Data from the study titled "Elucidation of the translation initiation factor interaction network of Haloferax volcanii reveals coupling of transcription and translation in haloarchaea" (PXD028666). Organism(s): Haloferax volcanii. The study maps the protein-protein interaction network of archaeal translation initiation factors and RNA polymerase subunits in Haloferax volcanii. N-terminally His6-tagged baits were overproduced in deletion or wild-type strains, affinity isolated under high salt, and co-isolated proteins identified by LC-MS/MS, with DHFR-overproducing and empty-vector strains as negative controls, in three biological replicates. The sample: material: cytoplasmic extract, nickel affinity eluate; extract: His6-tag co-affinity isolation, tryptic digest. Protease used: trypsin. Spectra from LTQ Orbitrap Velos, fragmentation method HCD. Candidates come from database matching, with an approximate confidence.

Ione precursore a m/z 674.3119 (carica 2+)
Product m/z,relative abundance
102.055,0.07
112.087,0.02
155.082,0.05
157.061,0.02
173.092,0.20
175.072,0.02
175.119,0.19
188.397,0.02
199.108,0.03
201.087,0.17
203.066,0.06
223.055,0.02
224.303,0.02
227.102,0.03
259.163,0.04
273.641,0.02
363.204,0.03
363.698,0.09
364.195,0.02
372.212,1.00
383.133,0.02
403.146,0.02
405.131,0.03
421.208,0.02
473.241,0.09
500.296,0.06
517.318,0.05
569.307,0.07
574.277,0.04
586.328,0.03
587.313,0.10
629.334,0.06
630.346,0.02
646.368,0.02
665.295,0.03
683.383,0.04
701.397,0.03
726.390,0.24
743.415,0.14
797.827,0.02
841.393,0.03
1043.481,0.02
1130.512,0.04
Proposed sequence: AESDSDPESVRR (confidence 99%)
Modifications: none
Molecular formula: C52H86N18O24
Precursor mass error: +2.2 ppm
Termini: one end was not made by the enzyme
Order not shown by the fragments: A1-E2, S3-D4, S5-D6, S9-R11
Peak assignments: 102.055 imm(E), 112.087 imm(R-NH3), 173.092 a2, 175.072 SD-CO internal, 175.119 y1, 199.108 PE-CO internal, 201.087 b2, 203.066 SD internal, 227.102 PE internal, 363.204 y6-H2O^2+, 363.698 y6-NH3^2+, 372.212 y6^2+, 403.146 b4, 421.208 y7-NH3^2+, 473.241 y8^2+, 500.296 y4-NH3, 517.318 y4, 569.307 PESVR internal, 629.334 y5-NH3, 646.368 y5, 726.390 y6-NH3, 743.415 y6, 1043.481 y9-NH3, 1130.512 y10-NH3